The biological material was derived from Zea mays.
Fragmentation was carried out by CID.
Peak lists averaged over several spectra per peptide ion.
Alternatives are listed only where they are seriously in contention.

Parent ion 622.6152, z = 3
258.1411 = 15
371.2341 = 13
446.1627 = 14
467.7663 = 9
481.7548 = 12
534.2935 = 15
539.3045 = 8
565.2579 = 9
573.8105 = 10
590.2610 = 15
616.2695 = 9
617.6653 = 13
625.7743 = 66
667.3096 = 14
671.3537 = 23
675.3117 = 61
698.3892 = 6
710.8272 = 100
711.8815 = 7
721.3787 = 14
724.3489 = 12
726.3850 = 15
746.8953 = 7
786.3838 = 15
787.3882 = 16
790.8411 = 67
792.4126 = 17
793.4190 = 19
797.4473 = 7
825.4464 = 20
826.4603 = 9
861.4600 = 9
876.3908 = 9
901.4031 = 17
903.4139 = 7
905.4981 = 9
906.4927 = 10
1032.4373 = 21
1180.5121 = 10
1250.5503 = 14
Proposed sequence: N(deam)GLC(cam)AVAFMDDHYPVR, probability 0.99
PTMs: deamidation on N1 and carbamidomethylation on C4; Calculated monoisotopic mass: 1864.8236 Da; Backbone bonds with an ion: 12 of 15; Order not fixed by the main ion series: N1-G2, P14-R16
Fragment assignments:
- 258.1411: a3
- 371.2341: y3
- 446.1627: b4
- 534.2935: y4
- 565.2579: y14+++
- 590.2610: y9++
- 616.2695: b6
- 625.7743: y10++
- 671.3537: y5
- 675.3117: y11++
- 710.8272: y12++
- 786.3838: y6
- 790.8411: y13++
- 901.4031: y7
- 1032.4373: y8
- 1250.5503: y10